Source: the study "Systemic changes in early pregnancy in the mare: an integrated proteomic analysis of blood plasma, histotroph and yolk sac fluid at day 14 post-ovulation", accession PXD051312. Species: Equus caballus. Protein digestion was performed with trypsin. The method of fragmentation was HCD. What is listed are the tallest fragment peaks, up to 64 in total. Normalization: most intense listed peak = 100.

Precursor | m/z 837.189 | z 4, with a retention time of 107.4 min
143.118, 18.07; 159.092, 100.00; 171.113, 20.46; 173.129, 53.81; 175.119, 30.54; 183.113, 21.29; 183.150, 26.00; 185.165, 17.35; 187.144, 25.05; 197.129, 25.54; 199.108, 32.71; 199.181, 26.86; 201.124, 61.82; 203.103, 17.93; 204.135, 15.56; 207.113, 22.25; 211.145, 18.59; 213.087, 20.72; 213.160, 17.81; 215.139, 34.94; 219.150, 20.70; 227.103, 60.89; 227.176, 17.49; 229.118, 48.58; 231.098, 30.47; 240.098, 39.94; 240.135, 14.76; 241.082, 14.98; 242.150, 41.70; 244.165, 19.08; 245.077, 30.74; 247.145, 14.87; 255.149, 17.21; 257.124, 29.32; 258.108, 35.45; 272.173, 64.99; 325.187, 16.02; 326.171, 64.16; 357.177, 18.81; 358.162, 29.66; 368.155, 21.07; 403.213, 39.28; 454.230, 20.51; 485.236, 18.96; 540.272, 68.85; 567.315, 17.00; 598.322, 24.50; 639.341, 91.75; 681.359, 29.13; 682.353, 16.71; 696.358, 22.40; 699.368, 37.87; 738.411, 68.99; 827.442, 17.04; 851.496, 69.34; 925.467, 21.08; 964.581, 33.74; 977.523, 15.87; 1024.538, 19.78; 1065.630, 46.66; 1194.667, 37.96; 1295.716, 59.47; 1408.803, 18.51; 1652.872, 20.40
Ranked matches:
1) VEQQLTPEVLQEWLDELTETLLVVHMPR	0.99
Modifications: none
Formula: C150H241N37O47S
Calculated mass: 3344.7326 Da
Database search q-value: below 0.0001
From protein: Antithrombin-III (SERPINC1, A0A9L0S3J2)
Protein's organism: Equus caballus
Residues the ladder does not order: V1-E2, P7-E8, L10-L14, D15-E16
Peak annotations: imm W = 159.092 | int TP-CO = 171.113 | y1 = 175.119 | int VL-CO = 185.165 | int LT-CO = 187.144 | int LT-H2O = 197.129 | int TP = 199.108 | int LL-CO = 199.181 | a2 = 201.124 | int TE-CO = 203.103 | int TE-H2O = 213.087 | int VL = 213.160 | int LT = 215.139 | int PE = 227.103 | int LL = 227.176 | b2 = 229.118 | int TE = 231.098 | int EQ-H2O = 240.098 | int QL = 242.150 | int DE = 245.077 | y2-NH3 = 255.149 | int QQ = 257.124 | int EQ = 258.108 | y2 = 272.173 | int PEV = 326.171 | b3 = 357.177 | int LDE = 358.162 | y3 = 403.213 | b4 = 485.236 | y4 = 540.272 | int PEVLQ = 567.315 | b5 = 598.322 | y5 = 639.341 | b6-H2O = 681.359 | int PEVLQE = 696.358 | b6 = 699.368 | y6 = 738.411 | y7 = 851.496 | b8 = 925.467 | y8 = 964.581 | b9 = 1024.538 | y9 = 1065.630 | y10 = 1194.667 | y11 = 1295.716 | y12 = 1408.803 | y14 = 1652.872